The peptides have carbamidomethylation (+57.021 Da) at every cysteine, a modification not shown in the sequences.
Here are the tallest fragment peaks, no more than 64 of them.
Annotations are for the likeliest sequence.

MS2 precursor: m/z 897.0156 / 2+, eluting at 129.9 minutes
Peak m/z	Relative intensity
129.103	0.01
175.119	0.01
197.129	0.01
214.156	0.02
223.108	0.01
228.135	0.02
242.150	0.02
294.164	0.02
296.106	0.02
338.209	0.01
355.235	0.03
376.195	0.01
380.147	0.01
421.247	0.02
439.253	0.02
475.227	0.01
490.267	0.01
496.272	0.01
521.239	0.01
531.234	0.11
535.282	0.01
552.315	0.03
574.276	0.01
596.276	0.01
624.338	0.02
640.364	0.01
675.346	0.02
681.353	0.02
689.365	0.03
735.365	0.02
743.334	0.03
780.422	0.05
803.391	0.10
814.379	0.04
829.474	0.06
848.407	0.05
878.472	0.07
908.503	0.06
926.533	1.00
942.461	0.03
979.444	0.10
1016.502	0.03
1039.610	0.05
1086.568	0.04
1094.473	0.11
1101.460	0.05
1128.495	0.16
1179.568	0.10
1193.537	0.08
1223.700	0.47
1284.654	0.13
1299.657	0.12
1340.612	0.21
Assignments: 829.474 [y8], 926.533 [y9], 1039.610 [y10], 1223.700 [y12], 242.150 [b2], 355.235 [b3], 129.103 [y1-18], 338.209 [b3-17], 439.253 [b4-17], 552.315 [b5-18], 214.156 [a2], 496.272 [internal PPSTL], 624.338 [internal PPSTLQ]
First choice: QLLTNPSLPPSTLQGVK
Match confidence: 90%
Molecular formula: C80H137N21O25 | Monoisotopic mass: 1792.0094 Da | Mass error: +4.0 ppm | Matched intensity: 47% | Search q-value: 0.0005 | Protein: HEAT repeat-containing protein (BN1205_024070, B9PGR6) | Position in protein: 1136-1152 | Protein's organism: Toxoplasma gondii | Measured neutral mass: 1792.017 Da | Stretches of unproven order: Q1-L2, T4-N5, P6-S7, P10-K17

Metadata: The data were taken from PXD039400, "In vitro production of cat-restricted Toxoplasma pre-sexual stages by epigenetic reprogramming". Organisms in this study: Homo sapiens and Toxoplasma gondii RH. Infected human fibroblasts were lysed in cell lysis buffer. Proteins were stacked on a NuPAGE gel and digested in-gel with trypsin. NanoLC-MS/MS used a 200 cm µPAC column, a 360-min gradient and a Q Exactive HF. Sample details: strain: RH AP2XII-1 mAID / AP2XI-2 mAID; material: infected human foreskin fibroblast cells; genotype: AP2XII-1 and AP2XI-2 conditional double knockdown (auxin-inducible degron); treatment: indole-3-acetic acid (AP2 depletion); time: 48 h; medium: DMEM with 10% fetal bovine serum. Proteolysis: trypsin. Instrument of acquisition: Q Exactive HF.